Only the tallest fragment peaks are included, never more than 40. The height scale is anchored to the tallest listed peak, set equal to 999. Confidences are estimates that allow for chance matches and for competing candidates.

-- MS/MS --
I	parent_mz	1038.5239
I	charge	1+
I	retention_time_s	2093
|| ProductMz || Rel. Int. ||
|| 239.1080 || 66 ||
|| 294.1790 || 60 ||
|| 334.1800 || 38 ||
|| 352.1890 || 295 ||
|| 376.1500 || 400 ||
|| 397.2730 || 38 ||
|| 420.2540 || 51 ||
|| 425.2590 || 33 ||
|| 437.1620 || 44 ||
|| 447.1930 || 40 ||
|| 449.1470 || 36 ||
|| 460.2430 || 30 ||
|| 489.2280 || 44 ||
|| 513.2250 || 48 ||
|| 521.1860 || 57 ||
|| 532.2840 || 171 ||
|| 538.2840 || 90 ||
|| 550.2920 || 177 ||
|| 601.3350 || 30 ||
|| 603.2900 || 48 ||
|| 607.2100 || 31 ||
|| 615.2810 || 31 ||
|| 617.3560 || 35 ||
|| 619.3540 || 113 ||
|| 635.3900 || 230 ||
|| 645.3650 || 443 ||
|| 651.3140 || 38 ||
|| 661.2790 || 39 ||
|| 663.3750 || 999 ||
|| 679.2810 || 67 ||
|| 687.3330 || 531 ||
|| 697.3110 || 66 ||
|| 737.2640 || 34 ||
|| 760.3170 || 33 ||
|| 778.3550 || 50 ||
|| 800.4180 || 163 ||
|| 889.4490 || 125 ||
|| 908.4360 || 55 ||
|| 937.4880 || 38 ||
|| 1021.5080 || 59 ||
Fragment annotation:
mz,ion
239.1080,b2+
352.1890,b3+
376.1500,y3+
489.2280,y4+
532.2840,b5-H2O+
538.2840,internal PTIPE
550.2920,b5+
645.3650,b6-H2O+
663.3750,b6+
687.3330,y6+
800.4180,y7+
889.4490,b8+
937.4880,y8+
1021.5080,precursor-NH3+
Candidates, best first:
1. THLPTIPEM, almost certain
Elemental formula: C46H75N11O14S
Error: -4.8 ppm
Backbone bonds with an ion: 6 of 8
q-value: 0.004
Organism: Homo sapiens
Residues whose order the peaks leave open: P4-T5, P7-E8

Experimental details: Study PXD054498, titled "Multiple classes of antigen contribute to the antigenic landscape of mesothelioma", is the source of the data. The sample was sourced from Homo sapiens. Experimental condition: material: pleural effusion cells; clinical group: epithelioid malignant pleural mesothelioma; extract: HLA class I peptides (W6/32 immunoprecipitation). Measurement was carried out with no protease digestion. Instrument of acquisition: Bruker Daltonics timsTOF series.